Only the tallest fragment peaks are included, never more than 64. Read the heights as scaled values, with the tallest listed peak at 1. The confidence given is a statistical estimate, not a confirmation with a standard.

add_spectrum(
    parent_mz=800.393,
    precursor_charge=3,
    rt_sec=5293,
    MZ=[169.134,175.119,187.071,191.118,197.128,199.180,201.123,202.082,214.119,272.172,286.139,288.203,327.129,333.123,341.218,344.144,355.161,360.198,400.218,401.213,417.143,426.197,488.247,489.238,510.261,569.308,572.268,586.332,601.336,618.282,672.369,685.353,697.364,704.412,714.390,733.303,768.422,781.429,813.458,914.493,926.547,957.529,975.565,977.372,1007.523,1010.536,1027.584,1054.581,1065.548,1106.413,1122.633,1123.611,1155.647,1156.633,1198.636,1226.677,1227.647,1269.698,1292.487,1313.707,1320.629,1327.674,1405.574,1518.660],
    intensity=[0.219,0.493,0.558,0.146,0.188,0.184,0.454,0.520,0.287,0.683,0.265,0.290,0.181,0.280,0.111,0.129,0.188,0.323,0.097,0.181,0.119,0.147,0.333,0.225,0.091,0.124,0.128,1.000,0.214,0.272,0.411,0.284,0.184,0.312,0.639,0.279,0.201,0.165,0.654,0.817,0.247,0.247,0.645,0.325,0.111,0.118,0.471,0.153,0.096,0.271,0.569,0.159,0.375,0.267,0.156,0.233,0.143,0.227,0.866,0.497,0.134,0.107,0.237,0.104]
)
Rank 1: AAAASSPVLLLLGEEDEDEEGAGR, confident, 99%
PTMs: none; Theoretical neutral mass: 2398.1500 Da; Share of listed intensity explained: 20%; Bonds covered: 12 of 23; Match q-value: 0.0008; Protein's organism: Mus musculus; Precursor neutral mass: 2398.157 Da
Ions assigned: 175.119 -> y1 | 360.198 -> y4 | 489.238 -> y5 | 618.282 -> y6 | 733.303 -> y7 | 977.372 -> y9 | 1106.413 -> y10 | 1292.487 -> y12 | 1405.574 -> y13 | 1518.660 -> y14 | 214.119 -> b3 | 768.422 -> b9
Apparently also in the isolation window: DAVSAQLLEALSEPR (2+), giving 187.071 -> b2 | 272.172 -> y2 | 286.139 -> b3 | 401.213 -> y3 | 488.247 -> y4 | 572.268 -> b6 | 672.369 -> y6 | 685.353 -> b7 | 914.493 -> y8 | 1198.636 -> b12 | 1226.677 -> y11 | 1313.707 -> y12 | 1327.674 -> b13

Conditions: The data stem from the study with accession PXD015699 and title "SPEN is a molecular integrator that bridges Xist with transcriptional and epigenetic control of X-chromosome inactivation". This sample is of Mus musculus origin. Experimental condition: material: nuclear extract; extract: GFP-trap immunoprecipitate. Protease: trypsin. For these measurements the instrument was Q Exactive HF-X and fragmentation was done by HCD.